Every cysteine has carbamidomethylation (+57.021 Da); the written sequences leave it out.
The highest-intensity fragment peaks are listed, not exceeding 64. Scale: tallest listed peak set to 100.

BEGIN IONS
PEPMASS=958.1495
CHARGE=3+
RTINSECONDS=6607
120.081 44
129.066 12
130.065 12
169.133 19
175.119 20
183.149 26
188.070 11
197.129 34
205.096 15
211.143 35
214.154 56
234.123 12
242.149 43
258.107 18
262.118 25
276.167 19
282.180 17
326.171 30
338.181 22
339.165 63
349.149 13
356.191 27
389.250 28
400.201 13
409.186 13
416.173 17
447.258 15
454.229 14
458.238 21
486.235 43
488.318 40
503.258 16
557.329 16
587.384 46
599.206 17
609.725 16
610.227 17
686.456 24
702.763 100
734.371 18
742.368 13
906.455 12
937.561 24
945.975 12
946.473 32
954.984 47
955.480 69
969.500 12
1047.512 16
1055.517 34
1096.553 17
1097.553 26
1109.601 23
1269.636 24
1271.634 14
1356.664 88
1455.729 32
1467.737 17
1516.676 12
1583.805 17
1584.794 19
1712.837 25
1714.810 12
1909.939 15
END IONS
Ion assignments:
ion	m/z
y1 +R	175.12
y2 +T	276.17
y3 +L	389.25
y4 +V	488.32
y5 +V	587.38
y6 +V	686.46
y8 +NH	937.56
y10 +GD	1109.60
y11 +C	1269.64
y12 +S	1356.66
y13 +V	1455.73
y14 +Q	1583.81
y15 +E	1712.84
y16 2+ +V	906.46
y17 2+ +P	954.98
y19 2+ +SN	1055.52
b2 +QL	242.15
b3 +N	356.19
b4 +F	503.26
y17-H2O 2+	945.98
b3-H2O	338.18
b3-NH3	339.17
b4-NH3	486.24
b8-H2O	946.47
b11-H2O	1271.63
a2	214.15
PV-CO internal	169.13
PV internal	197.13
NF-CO internal	234.12
EQ internal	258.11
NF internal	262.12
PVE internal	326.17
NFF internal	409.19
PVEQ internal	454.23
imm(F)	120.08
y17 2+ 13C	955.48
Top candidate: QLNFFLSNPVEQVSCGDNHVVVLTR
Certainty: very high
Modifications: only the fixed ones; Chemical formula: C126H198N36O39S; Matched intensity: 67%; Bond coverage: 19 of 24; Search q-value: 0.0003; Protein: Serine/threonine-protein kinase Nek9 (NEK9, Q8TD19); Neutral mass: 2871.427 Da

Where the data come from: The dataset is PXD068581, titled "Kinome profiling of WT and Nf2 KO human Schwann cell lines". The sample derives from Homo sapiens. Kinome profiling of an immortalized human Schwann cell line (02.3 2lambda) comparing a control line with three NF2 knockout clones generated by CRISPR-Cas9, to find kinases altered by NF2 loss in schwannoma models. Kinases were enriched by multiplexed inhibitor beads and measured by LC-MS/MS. Proteins were digested with trypsin. Fragmentation: HCD; instrument: Q Exactive HF.